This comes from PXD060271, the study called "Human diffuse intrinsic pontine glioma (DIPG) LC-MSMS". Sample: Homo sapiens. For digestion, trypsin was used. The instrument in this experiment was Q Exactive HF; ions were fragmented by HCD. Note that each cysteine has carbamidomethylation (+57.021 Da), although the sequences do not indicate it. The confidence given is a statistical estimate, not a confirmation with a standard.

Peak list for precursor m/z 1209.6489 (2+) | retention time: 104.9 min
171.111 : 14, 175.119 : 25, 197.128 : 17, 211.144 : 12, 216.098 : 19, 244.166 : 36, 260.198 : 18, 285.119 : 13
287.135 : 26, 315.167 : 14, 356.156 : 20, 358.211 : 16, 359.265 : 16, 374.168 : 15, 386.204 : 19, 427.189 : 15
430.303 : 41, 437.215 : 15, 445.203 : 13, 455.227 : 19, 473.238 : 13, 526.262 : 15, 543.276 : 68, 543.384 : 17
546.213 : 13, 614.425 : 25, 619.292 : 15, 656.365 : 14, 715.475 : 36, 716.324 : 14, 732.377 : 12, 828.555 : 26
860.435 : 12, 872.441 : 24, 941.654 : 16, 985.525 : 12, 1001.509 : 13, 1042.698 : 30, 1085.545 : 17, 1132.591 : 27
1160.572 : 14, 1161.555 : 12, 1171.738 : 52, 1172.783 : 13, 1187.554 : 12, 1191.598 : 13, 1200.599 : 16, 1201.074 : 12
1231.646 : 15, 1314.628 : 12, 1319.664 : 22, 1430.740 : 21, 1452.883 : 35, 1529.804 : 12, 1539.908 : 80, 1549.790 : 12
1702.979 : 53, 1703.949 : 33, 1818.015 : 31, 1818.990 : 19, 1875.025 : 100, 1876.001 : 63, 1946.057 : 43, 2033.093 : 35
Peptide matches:
* AVSGASAGDYSD(-18.01)AIETLLTAIAVIK - 0.80
Neutral mass: 2417.283 Da
What each peak is:
171.111 : 14 (b2), 175.119 : 25 (unknown), 197.128 : 17 (unknown), 211.144 : 12 (unknown), 216.098 : 19 (internal-SGA), 244.166 : 36 (unknown), 260.198 : 18 (y2), 285.119 : 13 (unknown)
287.135 : 26 (internal-GASA), 315.167 : 14 (b4), 356.156 : 20 (unknown), 358.211 : 16 (a5), 359.265 : 16 (y3), 374.168 : 15 (unknown), 386.204 : 19 (b5), 427.189 : 15 (unknown)
430.303 : 41 (y4), 437.215 : 15 (unknown), 445.203 : 13 (unknown), 455.227 : 19 (b6-H2O), 473.238 : 13 (b6), 526.262 : 15 (b7-H2O), 543.276 : 68 (unknown), 543.384 : 17 (y5)
546.213 : 13 (unknown), 614.425 : 25 (y6), 619.292 : 15 (unknown), 656.365 : 14 (unknown), 715.475 : 36 (y7), 716.324 : 14 (b9), 732.377 : 12 (unknown), 828.555 : 26 (y8)
860.435 : 12 (unknown), 872.441 : 24 (unknown), 941.654 : 16 (y9), 985.525 : 12 (unknown), 1001.509 : 13 (unknown), 1042.698 : 30 (y10), 1085.545 : 17 (unknown), 1132.591 : 27 (unknown)
1160.572 : 14 (unknown), 1161.555 : 12 (unknown), 1171.738 : 52 (y11), 1172.783 : 13 (unknown), 1187.554 : 12 (unknown), 1191.598 : 13 (unknown), 1200.599 : 16 (unknown), 1201.074 : 12 (unknown)
1231.646 : 15 (unknown), 1314.628 : 12 (unknown), 1319.664 : 22 (unknown), 1430.740 : 21 (unknown), 1452.883 : 35 (y14), 1529.804 : 12 (unknown), 1539.908 : 80 (y15), 1549.790 : 12 (unknown)
1702.979 : 53 (y16), 1703.949 : 33 (unknown), 1818.015 : 31 (y17), 1818.990 : 19 (unknown), 1875.025 : 100 (y18), 1876.001 : 63 (unknown), 1946.057 : 43 (y19), 2033.093 : 35 (y20)